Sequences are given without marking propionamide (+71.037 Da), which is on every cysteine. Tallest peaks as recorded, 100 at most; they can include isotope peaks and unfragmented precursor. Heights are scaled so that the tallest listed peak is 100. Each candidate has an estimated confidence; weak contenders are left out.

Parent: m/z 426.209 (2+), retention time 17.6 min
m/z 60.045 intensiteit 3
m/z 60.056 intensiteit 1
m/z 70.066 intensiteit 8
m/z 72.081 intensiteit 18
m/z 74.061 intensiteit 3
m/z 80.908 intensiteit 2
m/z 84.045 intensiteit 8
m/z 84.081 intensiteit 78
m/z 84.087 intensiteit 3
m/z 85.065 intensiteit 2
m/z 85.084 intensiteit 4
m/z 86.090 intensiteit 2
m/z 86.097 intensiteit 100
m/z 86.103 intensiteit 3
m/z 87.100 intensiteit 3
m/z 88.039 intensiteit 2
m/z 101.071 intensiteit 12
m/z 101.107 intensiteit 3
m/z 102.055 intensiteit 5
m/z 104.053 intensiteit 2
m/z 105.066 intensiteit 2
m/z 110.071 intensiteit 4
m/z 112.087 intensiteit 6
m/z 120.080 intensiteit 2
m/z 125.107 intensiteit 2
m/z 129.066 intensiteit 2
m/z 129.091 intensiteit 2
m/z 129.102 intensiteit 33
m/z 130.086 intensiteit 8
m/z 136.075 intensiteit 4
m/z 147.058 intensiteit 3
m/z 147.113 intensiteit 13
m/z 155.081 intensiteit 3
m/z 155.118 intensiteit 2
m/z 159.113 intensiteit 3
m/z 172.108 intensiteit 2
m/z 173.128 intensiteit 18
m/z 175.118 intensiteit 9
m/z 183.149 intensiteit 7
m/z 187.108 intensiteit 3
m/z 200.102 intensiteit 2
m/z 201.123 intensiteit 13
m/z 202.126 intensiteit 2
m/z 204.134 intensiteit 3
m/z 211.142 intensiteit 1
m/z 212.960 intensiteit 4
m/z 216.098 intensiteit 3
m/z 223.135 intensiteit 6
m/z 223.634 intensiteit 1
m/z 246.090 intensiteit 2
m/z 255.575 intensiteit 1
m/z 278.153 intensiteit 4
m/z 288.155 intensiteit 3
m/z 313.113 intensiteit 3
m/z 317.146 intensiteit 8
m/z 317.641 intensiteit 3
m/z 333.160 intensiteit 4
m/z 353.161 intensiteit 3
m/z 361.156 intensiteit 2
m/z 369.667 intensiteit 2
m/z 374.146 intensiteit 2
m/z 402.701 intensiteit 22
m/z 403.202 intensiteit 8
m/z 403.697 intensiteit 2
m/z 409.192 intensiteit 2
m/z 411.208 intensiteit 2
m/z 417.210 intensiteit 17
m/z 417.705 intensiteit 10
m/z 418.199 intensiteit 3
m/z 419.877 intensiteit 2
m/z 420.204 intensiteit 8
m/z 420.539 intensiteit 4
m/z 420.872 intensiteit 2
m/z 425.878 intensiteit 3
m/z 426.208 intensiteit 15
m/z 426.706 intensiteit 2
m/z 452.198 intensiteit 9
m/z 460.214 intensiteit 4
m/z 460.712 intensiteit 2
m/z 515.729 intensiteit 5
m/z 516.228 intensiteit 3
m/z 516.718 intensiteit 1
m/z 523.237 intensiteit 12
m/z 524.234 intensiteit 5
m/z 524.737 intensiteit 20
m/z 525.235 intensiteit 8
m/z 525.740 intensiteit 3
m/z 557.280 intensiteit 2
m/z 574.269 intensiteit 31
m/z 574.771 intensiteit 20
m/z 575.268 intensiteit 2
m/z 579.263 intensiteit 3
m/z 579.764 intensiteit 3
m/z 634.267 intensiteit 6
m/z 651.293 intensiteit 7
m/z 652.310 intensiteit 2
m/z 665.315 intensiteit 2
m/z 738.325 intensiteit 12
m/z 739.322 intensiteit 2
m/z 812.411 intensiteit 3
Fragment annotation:
  147.113 y1
  278.153 y2
  452.198 y3
  523.237 y4
  651.293 y5
  738.325 y6
  369.667 y6++
  201.123 b2
  574.269 b5
  129.102 y1-H2O
  130.086 y1-NH3
  634.267 y5-NH3
  317.641 y5-NH3++
  361.156 y6-NH3++
  173.128 a2
  417.210 parent-H2O++
  426.208 parent++
  60.045 imm. S
  84.045 imm. Q-NH3
  84.081 imm. K-NH3
  86.097 imm. L/I
  101.071 imm. Q
  101.107 imm. K
  104.053 imm. M
  85.084 imm. K-NH3 isotope
  87.100 imm. L/I isotope
  202.126 b2 isotope
  426.706 parent++ isotope
  575.268 b5 isotope
  739.322 y6 isotope
Plausible peptides:
- LSQACMK (prob. 99%)
Formula: C34H62N10O11S2 | Monoisotopic mass: 850.4041 Da | Backbone bonds with an ion: 6 of 6 | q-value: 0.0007 | From protein: 3-hydroxyisobutyryl-CoA hydrolase, mitochondrial (HIBCH, Q2HJ73) | Protein positions: 332-338 | Residues whose order the peaks leave open: none

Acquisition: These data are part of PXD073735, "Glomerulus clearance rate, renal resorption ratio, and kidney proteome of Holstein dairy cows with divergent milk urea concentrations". Sample organism: Bos taurus. Experimental condition: strain: German Holstein; material: kidney cortex and medulla; medium: total mixed ration, 15% crude protein. Protein digestion was performed with trypsin. Instrument = Q Exactive HF.